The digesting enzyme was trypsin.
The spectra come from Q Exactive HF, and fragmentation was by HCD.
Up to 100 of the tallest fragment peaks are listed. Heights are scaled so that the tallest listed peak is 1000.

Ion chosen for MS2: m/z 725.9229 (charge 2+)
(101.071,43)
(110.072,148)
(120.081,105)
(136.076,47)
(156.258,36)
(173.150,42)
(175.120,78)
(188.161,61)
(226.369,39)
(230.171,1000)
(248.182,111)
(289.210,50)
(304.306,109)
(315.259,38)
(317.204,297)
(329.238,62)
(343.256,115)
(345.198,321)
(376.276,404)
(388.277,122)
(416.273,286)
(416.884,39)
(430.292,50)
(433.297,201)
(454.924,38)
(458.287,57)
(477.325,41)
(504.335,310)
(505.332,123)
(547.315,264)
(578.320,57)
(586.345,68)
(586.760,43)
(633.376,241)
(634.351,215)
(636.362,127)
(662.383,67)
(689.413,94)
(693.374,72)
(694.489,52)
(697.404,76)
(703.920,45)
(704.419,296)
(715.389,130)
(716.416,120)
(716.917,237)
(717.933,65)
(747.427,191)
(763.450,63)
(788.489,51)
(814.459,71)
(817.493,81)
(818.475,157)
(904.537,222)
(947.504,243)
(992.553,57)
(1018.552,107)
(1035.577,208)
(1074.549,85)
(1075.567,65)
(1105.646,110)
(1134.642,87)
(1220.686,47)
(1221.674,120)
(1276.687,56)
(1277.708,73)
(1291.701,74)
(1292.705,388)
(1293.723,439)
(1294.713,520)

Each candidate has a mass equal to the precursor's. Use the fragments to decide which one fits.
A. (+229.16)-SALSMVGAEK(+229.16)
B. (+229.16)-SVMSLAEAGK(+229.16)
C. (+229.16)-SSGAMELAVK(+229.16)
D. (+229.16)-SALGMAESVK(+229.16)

Best fit: B
Matched b and y ions: 6 for A, 18 for B, 4 for C and 4 for D.

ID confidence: 0.99
Assigned peaks: y1 = 376.276; y2 = 433.297; y3 = 504.335; y4 = 633.376; y5 = 704.419; y6 = 817.493; y7 = 904.537; y8 = 1035.577; y9 = 1134.642; b1 = 317.204; b2 = 416.273; b3 = 547.315; b4 = 634.351; b5 = 747.427; b6 = 818.475; b7 = 947.504; b8 = 1018.552; b9 = 1075.567; a1 = 289.210; a2 = 388.277; precursor-H2O++ = 716.917; whole tag = 230.171